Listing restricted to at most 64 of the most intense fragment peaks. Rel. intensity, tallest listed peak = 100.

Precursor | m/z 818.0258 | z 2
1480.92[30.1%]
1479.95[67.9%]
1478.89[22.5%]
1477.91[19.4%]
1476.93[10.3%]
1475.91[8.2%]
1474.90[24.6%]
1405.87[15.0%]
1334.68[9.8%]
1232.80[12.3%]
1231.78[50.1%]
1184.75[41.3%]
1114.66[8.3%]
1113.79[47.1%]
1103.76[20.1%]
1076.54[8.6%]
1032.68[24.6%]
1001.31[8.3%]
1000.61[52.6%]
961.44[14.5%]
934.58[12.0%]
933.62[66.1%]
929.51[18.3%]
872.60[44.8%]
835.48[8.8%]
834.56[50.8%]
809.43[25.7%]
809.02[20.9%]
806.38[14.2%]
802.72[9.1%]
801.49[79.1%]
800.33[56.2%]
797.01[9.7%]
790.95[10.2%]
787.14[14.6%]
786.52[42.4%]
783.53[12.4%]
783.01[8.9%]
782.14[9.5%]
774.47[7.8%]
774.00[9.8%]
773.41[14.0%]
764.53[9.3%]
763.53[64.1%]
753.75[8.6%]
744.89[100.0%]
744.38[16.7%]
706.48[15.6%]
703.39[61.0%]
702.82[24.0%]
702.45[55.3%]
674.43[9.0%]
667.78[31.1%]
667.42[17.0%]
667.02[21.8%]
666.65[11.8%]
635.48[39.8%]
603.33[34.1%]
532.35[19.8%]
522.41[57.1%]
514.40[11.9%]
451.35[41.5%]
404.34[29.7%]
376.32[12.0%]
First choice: (+304.21)-VQAVVAGAIAK(+304.21), probability 65% or (+304.21)-VQAVVAGALAK(+304.21), probability 30%
Neutral mass: 1634.037 Da
Interpreted peaks under the best match:
376.32 a1+
404.34 b1+
451.35 y1+
514.40 b2-H2O+
522.41 y2+
532.35 b2+
603.33 b3+
635.48 y3+
674.43 a4+
702.45 b4+
706.48 y4+
763.53 y5+
764.53 y5+ 13C
783.53 b5-H2O+
801.49 b5+
809.02 prec-H2O++
834.56 y6+
835.48 y6+ 13C
872.60 b6+
929.51 b7+
933.62 y7+
934.58 y7+ 13C
1000.61 b8+
1032.68 y8+
1103.76 y9+
1113.79 b9+
1114.66 b9+ 13C
1184.75 b10+
1231.78 y10+
1232.80 y10+ 13C

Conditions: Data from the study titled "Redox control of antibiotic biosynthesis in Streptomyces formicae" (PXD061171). organism=Streptomyces formicae. The sample: material: whole-cell biomass; medium: SFM agar; time: 5 days growth. Proteins were digested with trypsin. Instrument: Orbitrap Eclipse; fragmentation: CID. Fragments were measured at unit resolution, so match them within 0.5 m/z.